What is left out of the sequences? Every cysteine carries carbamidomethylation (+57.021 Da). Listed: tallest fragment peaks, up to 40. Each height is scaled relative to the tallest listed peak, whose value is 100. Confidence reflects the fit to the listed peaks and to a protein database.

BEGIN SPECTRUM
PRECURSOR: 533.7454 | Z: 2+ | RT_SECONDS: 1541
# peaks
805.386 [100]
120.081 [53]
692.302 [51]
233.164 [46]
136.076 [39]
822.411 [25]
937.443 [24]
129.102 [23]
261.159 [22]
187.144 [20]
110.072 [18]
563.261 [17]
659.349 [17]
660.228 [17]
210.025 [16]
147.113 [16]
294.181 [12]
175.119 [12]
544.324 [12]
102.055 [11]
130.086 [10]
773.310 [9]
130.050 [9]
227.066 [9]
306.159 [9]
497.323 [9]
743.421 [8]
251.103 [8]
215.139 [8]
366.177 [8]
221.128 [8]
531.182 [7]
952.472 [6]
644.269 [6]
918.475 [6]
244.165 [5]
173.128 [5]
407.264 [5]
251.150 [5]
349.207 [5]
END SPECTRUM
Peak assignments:
y1	147.113
y2	294.181
y3	407.264
y4	544.324
y5	659.349
y6	822.411
y7	937.443
b1	130.050
b5	660.228
b6	773.310
y1-H2O	129.102
y1-NH3	130.086
y6-NH3	805.386
b2-H2O	227.066
a1	102.055
int. LF-CO	233.164
int. HL	251.150
int. LF	261.159
int. DHL	366.177
int. DYDH	531.182
imm. H	110.072
imm. F	120.081
imm. Y	136.076
Leading candidate: (ac)-SDYDHLFK
Posterior probability: 99%
Molecular formula: C49H67N11O16
Error: -0.4 ppm
Backbone bonds with an ion: 7 of 7
Measured neutral mass: 1065.476 Da
Order not fixed by the main ion series: none

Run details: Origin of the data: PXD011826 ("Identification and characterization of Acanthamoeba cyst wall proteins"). Derived from Acanthamoeba castellanii str. Neff. Recorded for this sample: strain: Neff; material: purified mature cyst walls. The peptides come from proteins digested with trypsin.